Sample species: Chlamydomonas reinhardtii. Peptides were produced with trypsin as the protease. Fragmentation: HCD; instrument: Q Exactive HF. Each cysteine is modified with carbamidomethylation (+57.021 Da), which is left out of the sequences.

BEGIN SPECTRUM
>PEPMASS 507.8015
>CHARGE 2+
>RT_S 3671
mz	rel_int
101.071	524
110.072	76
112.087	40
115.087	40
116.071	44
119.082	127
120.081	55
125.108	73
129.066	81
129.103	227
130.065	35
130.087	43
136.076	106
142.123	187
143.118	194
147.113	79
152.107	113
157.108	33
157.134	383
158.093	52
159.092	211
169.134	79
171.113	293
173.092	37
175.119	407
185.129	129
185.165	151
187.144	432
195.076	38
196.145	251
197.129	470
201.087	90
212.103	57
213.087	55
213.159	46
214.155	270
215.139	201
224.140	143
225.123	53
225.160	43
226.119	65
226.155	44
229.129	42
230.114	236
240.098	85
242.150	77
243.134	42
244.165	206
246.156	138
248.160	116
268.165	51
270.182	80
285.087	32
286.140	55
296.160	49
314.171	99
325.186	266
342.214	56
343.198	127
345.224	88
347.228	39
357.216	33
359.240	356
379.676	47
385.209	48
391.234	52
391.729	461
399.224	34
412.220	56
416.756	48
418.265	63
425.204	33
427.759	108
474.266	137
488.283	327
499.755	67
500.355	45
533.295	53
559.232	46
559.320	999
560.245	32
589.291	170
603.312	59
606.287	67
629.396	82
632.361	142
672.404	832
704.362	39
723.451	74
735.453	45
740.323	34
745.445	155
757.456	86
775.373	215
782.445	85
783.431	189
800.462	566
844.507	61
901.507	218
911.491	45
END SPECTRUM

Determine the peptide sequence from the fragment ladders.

Precursor (2+) at m/z 507.8015: neutral mass 1013.588 Da.

y fragments, read from the C-terminus, starting with one water and one proton (19.018):
y1 175.119: +156.101 = R
y2 246.156: +71.037 = A
y3 359.240: +113.084 = L/I
y4 488.283: +129.043 = E
y5 559.320: +71.037 = A
y6 672.404: +113.084 = L/I
y7 800.462: +128.058 = Q
y8 901.507: +101.045 = T
Last y ion to whole peptide (MH+): 113.09 = L/I

b-ion ladder, read starting at the N-terminus, from a single proton (1.007):
b2 215.139: +214.132 = a gap consistent with L/I + T
b3 343.198: +128.059 = Q

LTQLAELAR matches; calculated mass 1013.587 Da. These steps cannot tell L from I.

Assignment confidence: 0.99
Identified fragments:
101.071: imm(Q)
112.087: imm(R-NH3)
157.108: y1-H2O
157.134: int(LA-CO)
158.093: y1-NH3
173.092: int(AE-CO)
175.119: y1
185.129: int(LA)
187.144: a2
197.129: b2-H2O
201.087: int(AE)
212.103: int(TQ-H2O)
214.155: int(QL-CO)
215.139: b2
225.123: int(EL-H2O)
229.129: y2-NH3
230.114: int(TQ)
242.150: int(QL)
243.134: int(EL)
246.156: y2
296.160: int(LAE-H2O)
314.171: int(LAE)
325.186: b3-H2O
342.214: y3-NH3
343.198: b3
359.240: y3
385.209: int(AELA)
391.729: y7-H2O²⁺
488.283: y4
559.320: y5
672.404: y6
782.445: y7-H2O
783.431: y7-NH3
800.462: y7
901.507: y8
Probably mixed in: VAVIVDAVTK [z=2] - y1 147.113, b2 171.113, y2 248.160, b3 270.182, y3 347.228, y4 418.265, y5 533.295, y6 632.361, y7 745.445